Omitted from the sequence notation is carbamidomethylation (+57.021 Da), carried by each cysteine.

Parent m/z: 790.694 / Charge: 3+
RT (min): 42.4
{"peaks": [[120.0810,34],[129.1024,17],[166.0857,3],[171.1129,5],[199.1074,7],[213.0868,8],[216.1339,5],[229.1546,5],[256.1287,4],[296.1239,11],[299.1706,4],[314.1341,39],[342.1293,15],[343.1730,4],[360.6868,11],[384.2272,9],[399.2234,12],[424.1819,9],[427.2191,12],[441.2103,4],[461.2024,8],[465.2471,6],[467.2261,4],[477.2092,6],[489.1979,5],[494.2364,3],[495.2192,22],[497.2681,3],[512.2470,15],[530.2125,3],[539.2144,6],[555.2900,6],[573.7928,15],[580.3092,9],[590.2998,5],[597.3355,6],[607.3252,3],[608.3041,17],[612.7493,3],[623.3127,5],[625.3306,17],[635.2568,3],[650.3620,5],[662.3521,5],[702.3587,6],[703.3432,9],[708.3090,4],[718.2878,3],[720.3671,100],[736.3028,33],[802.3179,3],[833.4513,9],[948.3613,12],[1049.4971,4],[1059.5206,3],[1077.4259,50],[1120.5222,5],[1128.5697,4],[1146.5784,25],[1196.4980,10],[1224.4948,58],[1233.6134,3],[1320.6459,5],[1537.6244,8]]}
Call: RSCGSSTPDEFPTDIPGTKGNF (confidence 90%)
Mods: only the fixed ones; Calculated monoisotopic mass: 2369.0594 Da; Share of listed intensity explained: 71%; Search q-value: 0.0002; Source protein: Eukaryotic translation initiation factor 2 subunit 3 (EIF2S3, P41091); Neutral mass: 2369.060 Da; Residues the ladder does not order: R1-S6, P8-E10, P12-D14, G17-T18, K19-N21
Ions assigned:
720.37,y(7)
1224.49,b(11)
1077.43,b(10)
314.13,internal-TPD
120.08,Imm-F
736.30,b(7)
1146.58,y(11)
342.13,internal-PDE
573.79,y(11)(2+)
427.22,internal-PTDI
360.69,y(7)(2+)
296.12,internal-TPD-H2O
1196.50,a(11)
703.34,y(7)-NH3
833.45,y(8)
384.23,internal-PGTK
213.09,internal-PD
461.20,internal-FPTD
1537.62,b(14)
199.11,internal-TP
465.25,y(4)
539.21,b(10)(2+)
555.29,internal-PGTKGN
702.36,y(7)-H2O
489.20,internal-PDEF
623.31,y(6)
171.11,internal-TP-CO
708.31,a(7)
256.13,internal-PGT
1128.57,y(11)-H2O
530.21,b(5)-H2O
635.26,b(6)
718.29,b(7)-H2O
166.09,y(1)
612.75,b(11)(2+)

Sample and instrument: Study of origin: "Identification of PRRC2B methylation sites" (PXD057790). Biological source: Homo sapiens. The sample: strain: HEK 293T; extract: chymotrypsin digest. The sample was digested using chymotrypsin. Spectra from Q Exactive, fragmentation method HCD.